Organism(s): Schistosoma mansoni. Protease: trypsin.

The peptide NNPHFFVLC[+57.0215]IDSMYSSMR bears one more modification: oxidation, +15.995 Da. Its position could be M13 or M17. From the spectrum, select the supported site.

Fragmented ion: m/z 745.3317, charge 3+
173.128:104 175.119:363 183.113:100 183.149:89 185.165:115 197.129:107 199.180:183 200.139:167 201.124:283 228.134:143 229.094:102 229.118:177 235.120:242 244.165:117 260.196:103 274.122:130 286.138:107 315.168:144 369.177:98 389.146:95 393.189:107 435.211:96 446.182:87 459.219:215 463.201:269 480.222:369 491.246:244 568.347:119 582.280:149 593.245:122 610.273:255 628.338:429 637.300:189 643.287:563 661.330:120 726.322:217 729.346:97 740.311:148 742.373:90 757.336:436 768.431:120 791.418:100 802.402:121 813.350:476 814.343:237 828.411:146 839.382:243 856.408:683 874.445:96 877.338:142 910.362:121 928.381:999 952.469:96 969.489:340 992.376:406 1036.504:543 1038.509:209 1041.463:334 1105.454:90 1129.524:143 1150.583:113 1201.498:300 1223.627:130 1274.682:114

Checked against y3 at 393.189, y4 at 480.222 and y5 at 643.287: M13 fits, no fit for M17. With the modification at M13, the peptide reads NNPHFFVLC[+57.0215]IDSM[+15.9949]YSSMR.

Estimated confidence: 99%
Peaks accounted for: 175.119 y1 | 229.094 b2 | 389.146 int C[+57.0215]ID | 393.189 y3 | 435.211 a4 | 446.182 b4-NH3 | 463.201 b4 | 480.222 y4 | 582.280 a5 | 593.245 b5-NH3 | 610.273 b5 | 643.287 y5 | 726.322 y6-CH4SO | 729.346 a6 | 740.311 b6-NH3 | 757.336 b6 | 813.350 y7-CH4SO | 828.411 a7 | 839.382 b7-NH3 | 856.408 b7 | 877.338 y7 | 928.381 y8-CH4SO | 952.469 b8-NH3 | 969.489 b8 | 992.376 y8 | 1041.463 y9-CH4SO | 1105.454 y9 | 1129.524 b9 | 1201.498 y10-CH4SO